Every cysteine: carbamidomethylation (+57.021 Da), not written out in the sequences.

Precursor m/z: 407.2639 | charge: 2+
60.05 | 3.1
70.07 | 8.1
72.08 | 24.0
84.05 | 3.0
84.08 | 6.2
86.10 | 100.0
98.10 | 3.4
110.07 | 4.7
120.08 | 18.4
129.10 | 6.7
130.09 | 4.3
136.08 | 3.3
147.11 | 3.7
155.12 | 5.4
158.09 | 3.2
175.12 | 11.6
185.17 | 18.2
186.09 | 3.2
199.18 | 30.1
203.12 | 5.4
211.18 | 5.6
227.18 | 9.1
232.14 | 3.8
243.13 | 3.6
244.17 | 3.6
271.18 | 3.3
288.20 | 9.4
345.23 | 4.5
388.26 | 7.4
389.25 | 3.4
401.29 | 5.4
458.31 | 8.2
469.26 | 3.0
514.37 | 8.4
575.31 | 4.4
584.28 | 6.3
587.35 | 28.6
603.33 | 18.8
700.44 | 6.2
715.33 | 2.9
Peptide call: LLELIGR
P(correct): 0.90
Competing matches: LIIEGIR (0.05)
More than one peptide fits the precursor and some of the fragments.
Formula: C37H68N10O10 | Calculated monoisotopic mass: 812.5120 Da | Share of listed intensity explained: 51% | Backbone bonds with an ion: 6 of 6 | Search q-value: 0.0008 | Observed mass: 812.513 Da | Residues whose order the peaks leave open: none
Annotated peaks (first sequence): 84.05 [imm E-18]; 86.10 [imm L/I]; 158.09 [y_1-17]; 175.12 [y_1]; 199.18 [a_2]; 227.18 [b_2]; 232.14 [y_2]; 243.13 [int. LE]; 345.23 [y_3]; 458.31 [y_4]; 587.35 [y_5]; 700.44 [y_6]

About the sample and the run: The study covers Homo sapiens and Mus musculus. Sample conditions: strain: hiPSC-derived induced neurons; material: induced neurons; time: 3 weeks; extract: postsynaptic density fraction. enzyme=trypsin. Mass spectrometer Q Exactive, fragmentation HCD.